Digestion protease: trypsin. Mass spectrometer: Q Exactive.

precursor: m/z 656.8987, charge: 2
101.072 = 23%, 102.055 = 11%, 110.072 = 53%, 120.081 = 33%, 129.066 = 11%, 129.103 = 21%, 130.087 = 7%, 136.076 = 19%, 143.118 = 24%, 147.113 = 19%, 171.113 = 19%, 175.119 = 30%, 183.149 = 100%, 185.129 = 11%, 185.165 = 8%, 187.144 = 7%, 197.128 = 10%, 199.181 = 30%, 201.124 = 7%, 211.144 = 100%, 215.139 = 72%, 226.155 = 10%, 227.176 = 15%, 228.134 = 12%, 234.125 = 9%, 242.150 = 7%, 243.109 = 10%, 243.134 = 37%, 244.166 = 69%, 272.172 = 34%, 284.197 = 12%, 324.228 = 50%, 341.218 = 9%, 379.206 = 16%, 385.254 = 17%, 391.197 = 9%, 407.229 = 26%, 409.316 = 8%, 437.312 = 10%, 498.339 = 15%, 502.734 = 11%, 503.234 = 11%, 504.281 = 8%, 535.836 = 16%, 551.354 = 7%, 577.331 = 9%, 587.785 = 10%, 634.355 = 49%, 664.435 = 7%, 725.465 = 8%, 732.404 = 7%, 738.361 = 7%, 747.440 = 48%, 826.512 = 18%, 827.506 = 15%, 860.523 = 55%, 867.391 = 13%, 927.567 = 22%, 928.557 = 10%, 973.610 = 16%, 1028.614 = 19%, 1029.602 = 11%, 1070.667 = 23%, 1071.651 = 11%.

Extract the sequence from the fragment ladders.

The precursor's neutral mass is 1311.783 Da, given m/z 656.8987 and charge 2+.

y fragments, read from the C-terminus, starting with one water and one proton (19.018):
y1 147.113: +128.095 = K
y2 244.166: +97.053 = P
y3 407.229: +163.063 = Y
y5 577.331: +170.102 = a gap, perhaps A + V, or G + L/I
y6 634.355: +57.024 = G
y7 747.440: +113.085 = L/I
y8 860.523: +113.083 = L/I
y9 973.610: +113.087 = L/I
y10 1070.667: +97.057 = P
Remainder from the last y ion to MH+: 242.12 = a gap, perhaps E + L/I, or K + N

Partial sequence: [gap 242.12]PLLLG[gap 170.102]YPK. I and L are not distinguished.

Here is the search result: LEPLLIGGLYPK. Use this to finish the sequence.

The gap of 242.12 is LE, calculated 242.127.
The gap of 170.102 is GL, calculated 170.106.
The whole peptide comes to 1311.780 Da, against 1311.783 measured.

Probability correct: 0.99
Ion assignments: imm E at 102.055, y1-H2O at 129.103, y1-NH3 at 130.087, imm Y at 136.076, y1 at 147.113, a2 at 215.139, y2-H2O at 226.155, int. IGG at 228.134, b2 at 243.134, y2 at 244.166, int. LIG at 284.197, int. PLL at 324.228, int. LIGG at 341.218, int. GGLY at 391.197, y3 at 407.229, int. PLLI at 437.312, y10++ at 535.836, int. PLLIGG at 551.354, y5 at 577.331, y6 at 634.355, y7 at 747.440, y8 at 860.523, y9 at 973.610, y10 at 1070.667